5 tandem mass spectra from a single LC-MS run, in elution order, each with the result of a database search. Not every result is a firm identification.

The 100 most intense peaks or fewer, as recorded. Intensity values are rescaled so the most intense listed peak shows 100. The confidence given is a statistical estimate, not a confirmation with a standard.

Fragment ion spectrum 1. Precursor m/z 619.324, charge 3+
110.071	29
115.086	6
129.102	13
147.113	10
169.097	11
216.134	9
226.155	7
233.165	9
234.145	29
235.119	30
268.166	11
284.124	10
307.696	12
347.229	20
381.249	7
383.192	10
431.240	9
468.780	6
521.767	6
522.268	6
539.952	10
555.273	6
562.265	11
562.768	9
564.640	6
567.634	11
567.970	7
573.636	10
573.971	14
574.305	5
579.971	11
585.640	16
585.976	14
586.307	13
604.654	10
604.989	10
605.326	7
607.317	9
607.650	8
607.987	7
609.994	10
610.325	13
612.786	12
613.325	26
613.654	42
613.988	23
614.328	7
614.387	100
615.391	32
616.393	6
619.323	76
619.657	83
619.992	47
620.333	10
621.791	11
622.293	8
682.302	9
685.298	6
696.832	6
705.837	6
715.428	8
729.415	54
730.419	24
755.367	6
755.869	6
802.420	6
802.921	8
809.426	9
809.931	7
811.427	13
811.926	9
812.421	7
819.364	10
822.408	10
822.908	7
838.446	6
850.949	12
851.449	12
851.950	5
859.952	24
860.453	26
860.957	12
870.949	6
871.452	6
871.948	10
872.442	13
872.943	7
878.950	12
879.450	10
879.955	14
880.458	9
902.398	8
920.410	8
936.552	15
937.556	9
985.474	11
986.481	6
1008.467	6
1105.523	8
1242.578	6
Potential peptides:
- HPPVESGDTPKD(-h2o)PAVISK 60%
- HPPVESGDT(-h2o)PKDPAVISK 5%
The site of the modification is ambiguous.
Assigned peaks for the first candidate:
y1: 147.11
y2: 234.15
y3: 347.23
y6: 614.39
y6++: 307.70
y9: 936.55
y9++: 468.78
y16++: 811.43
y17++: 859.95
y17+++: 573.64
b2: 235.12
b4: 431.24
b8: 819.36
b9: 920.41
b12: 1242.58
b12++: 621.79
b14++: 705.84
b15++: 755.37
y1-H2O: 129.10
y2-H2O: 216.13
y16-H2O++: 802.42
y17-H2O++: 850.95
b9-H2O: 902.40
b12-H2O++: 612.79
b14-H2O++: 696.83
parent-H2O+++: 613.33
parent-NH3+++: 613.65
parent+++: 619.32
int. PA: 169.10
int. PK: 226.16
int. PAV: 268.17
int. PAVI: 381.25
Imm-H: 110.07
y17+++ M+1: 573.97
y17+++ M+2: 574.31
parent-NH3+++ M+1: 613.99
parent-NH3+++ M+2: 614.33
y6 M+1: 615.39
y6 M+2: 616.39
parent+++ M+1: 619.66
parent+++ M+2: 619.99
b12++ M+1: 622.29
b15++ M+1: 755.87
y16-H2O++ M+1: 802.92
y16++ M+1: 811.93
y16++ M+2: 812.42
y17-H2O++ M+1: 851.45
y17-H2O++ M+2: 851.95
y17++ M+1: 860.45
y17++ M+2: 860.96
y9 M+1: 937.56

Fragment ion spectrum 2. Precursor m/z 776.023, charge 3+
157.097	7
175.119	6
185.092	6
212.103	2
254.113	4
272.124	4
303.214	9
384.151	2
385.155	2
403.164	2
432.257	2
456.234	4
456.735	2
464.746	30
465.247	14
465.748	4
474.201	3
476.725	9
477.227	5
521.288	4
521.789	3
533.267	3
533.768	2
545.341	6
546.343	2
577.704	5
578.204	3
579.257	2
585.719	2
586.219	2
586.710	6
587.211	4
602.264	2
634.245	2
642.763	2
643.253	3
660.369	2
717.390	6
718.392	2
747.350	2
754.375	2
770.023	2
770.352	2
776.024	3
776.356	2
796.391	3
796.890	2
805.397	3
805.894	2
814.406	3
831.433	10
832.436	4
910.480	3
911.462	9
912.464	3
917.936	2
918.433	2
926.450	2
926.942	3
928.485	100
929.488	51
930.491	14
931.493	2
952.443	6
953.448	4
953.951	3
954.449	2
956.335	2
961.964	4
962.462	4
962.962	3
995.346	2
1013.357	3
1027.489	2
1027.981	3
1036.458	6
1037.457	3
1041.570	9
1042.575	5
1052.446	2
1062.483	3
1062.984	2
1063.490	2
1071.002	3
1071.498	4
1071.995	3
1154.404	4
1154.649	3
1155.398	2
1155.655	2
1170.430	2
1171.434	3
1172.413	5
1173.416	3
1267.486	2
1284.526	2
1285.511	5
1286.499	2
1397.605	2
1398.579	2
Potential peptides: none found

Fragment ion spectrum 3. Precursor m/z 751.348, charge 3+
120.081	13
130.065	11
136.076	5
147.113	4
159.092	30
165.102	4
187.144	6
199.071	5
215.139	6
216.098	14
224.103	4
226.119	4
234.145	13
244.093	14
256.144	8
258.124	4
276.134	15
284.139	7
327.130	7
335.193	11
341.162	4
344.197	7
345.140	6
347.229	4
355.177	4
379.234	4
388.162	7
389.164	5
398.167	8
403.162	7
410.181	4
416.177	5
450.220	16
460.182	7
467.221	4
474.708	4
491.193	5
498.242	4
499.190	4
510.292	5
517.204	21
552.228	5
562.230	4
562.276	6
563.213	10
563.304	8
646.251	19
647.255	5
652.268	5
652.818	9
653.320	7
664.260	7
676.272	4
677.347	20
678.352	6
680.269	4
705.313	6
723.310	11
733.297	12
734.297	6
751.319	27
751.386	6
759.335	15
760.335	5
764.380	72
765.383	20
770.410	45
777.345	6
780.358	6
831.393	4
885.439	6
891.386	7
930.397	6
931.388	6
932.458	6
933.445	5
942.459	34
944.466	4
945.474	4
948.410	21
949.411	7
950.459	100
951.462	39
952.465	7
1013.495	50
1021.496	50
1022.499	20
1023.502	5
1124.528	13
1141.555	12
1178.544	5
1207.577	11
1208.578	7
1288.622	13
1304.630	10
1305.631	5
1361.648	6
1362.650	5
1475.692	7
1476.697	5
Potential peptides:
- GE(cam)TAM(ox)TINGPWAWSNIDTSK 50%
- (cam)-GETAM(ox)TINGPWAWSNIDTSK 20%
The site of the modification is ambiguous.
Assigned peaks for the first candidate:
y1: 147.11
y2: 234.15
y3: 335.19
y4: 450.22
y5: 563.30
y6: 677.35
y7: 764.38
y8: 950.46
y9: 1021.50
y10: 1207.58
y11: 1304.63
y11++: 652.82
y12: 1361.65
y13: 1475.69
b2: 244.09
b3: 345.14
b4: 416.18
b5: 563.21
b6: 664.26
b7: 777.35
b8: 891.39
b9: 948.41
y8-NH3++: 467.22
b3-H2O: 327.13
b4-H2O: 398.17
b6-H2O: 646.25
b7-H2O: 759.34
b9-H2O: 930.40
b9-NH3: 931.39
a2: 216.10
int. TI-CO: 187.14
int. TI: 215.14
int. PW-CO: 256.14
int. WA: 258.12
int. PW: 284.14
int. GPW: 341.16
int. PWA: 355.18
int. WSN: 388.16
b6-H2O M+1: 647.26
y11++ M+1: 653.32
y6 M+1: 678.35
b7-H2O M+1: 760.34
y7 M+1: 765.38
b9 M+1: 949.41
y8 M+1: 951.46
y8 M+2: 952.47
y9 M+1: 1022.50
y9 M+2: 1023.50
y10 M+1: 1208.58
y11 M+1: 1305.63
y12 M+1: 1362.65
y13 M+1: 1476.70

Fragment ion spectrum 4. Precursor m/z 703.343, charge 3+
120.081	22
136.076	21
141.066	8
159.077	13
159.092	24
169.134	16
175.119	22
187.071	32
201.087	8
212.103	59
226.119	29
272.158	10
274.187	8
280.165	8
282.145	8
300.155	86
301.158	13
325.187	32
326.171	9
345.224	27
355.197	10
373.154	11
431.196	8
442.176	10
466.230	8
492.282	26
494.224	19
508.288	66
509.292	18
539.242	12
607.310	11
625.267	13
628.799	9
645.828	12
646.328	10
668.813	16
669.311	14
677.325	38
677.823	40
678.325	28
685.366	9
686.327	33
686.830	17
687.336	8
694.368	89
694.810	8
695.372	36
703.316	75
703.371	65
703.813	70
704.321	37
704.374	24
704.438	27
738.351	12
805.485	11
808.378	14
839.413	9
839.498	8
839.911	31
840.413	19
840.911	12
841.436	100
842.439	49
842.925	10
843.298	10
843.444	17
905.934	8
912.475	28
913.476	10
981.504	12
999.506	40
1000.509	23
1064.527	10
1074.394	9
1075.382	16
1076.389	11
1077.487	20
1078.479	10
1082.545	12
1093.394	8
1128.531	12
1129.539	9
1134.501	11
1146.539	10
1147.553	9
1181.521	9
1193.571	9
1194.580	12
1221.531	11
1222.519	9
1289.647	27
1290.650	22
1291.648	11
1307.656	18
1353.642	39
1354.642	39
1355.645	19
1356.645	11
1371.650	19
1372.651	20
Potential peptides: unidentified

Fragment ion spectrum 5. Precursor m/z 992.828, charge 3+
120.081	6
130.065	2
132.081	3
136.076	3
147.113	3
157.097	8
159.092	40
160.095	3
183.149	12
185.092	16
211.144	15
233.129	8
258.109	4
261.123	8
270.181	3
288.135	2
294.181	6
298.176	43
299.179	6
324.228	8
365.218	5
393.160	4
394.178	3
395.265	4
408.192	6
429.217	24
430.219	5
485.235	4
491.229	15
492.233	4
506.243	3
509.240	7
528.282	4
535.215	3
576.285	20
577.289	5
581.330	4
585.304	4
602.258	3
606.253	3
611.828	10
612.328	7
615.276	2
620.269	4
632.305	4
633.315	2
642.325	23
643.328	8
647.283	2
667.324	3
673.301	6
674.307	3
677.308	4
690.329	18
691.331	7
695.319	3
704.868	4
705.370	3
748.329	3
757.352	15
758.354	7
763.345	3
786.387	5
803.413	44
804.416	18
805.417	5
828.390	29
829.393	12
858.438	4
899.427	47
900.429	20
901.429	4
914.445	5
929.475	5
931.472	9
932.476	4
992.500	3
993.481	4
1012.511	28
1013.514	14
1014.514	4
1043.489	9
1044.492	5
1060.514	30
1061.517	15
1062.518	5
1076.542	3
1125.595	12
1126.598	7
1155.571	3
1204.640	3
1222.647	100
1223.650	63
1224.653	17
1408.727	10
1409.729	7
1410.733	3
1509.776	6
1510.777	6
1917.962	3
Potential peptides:
- (+26)-SALMFNLQEPYFTWPLIAADGGYAFK 85%
Species: Escherichia coli | Residues the ladder does not order: S1-A2, P10-F12
Assigned peaks:
y1: 147.11
y2: 294.18
y3: 365.22
y4: 528.28
y5: 585.30
y6: 642.33
y7: 757.35
y8: 828.39
y9: 899.43
y10: 1012.51
y11: 1125.60
y12: 1222.65
y12++: 611.83
y13: 1408.73
y13++: 704.87
y14: 1509.78
b2: 185.09
b3: 298.18
b4: 429.22
b5: 576.29
b6: 690.33
b7: 803.41
b8: 931.47
b9: 1060.51
y12-H2O: 1204.64
b6-NH3: 673.30
b7-NH3: 786.39
b8-NH3: 914.45
b9-NH3: 1043.49
a2: 157.10
a3: 270.18
int. PL-CO: 183.15
int. PL: 211.14
int. PY-CO: 233.13
int. QE: 258.11
int. PY: 261.12
int. TW: 288.14
int. PLI: 324.23
int. MFN: 393.16
int. PLIA: 395.27
int. PYF: 408.19
int. NLQE: 485.24
int. LMFN: 506.24
int. PYFT: 509.24
int. PLIAAD: 581.33
int. PYFTW: 695.32
Imm-F: 120.08
Imm-Y: 136.08
Imm-W: 159.09
Imm-W M+1: 160.10
b3 M+1: 299.18
b4 M+1: 430.22
b5 M+1: 577.29
y12++ M+1: 612.33
y6 M+1: 643.33
b6-NH3 M+1: 674.31
b6 M+1: 691.33
y13++ M+1: 705.37
y7 M+1: 758.35
b7 M+1: 804.42
b7 M+2: 805.42
y8 M+1: 829.39
y9 M+1: 900.43
y9 M+2: 901.43
b8 M+1: 932.48
y10 M+1: 1013.51
y10 M+2: 1014.51
b9-NH3 M+1: 1044.49
b9 M+1: 1061.52
b9 M+2: 1062.52
y11 M+1: 1126.60
y12 M+1: 1223.65
y12 M+2: 1224.65
y13 M+1: 1409.73
y13 M+2: 1410.73
y14 M+1: 1510.78

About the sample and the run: Sample organism: Homo sapiens. Cross-linking mass spectrometry of recombinant DNMT3A1 (residues 1-427) bound to H3Kc36me2-modified nucleosomes, to map the interfaces between the methyltransferase and the nucleosome. All runs come from one cross-linked complex and are repeat injections or replicates, with no condition groups. Experimental condition: material: recombinant DNMT3A1 (1-427) in complex with H3Kc36me2 nucleosomes; treatment: EDC/sulfo-NHS cross-linking; extract: gel bands above DNMT3A1 1-427, tryptic digest. For digestion, trypsin was used. The instrument was Orbitrap Fusion Lumos.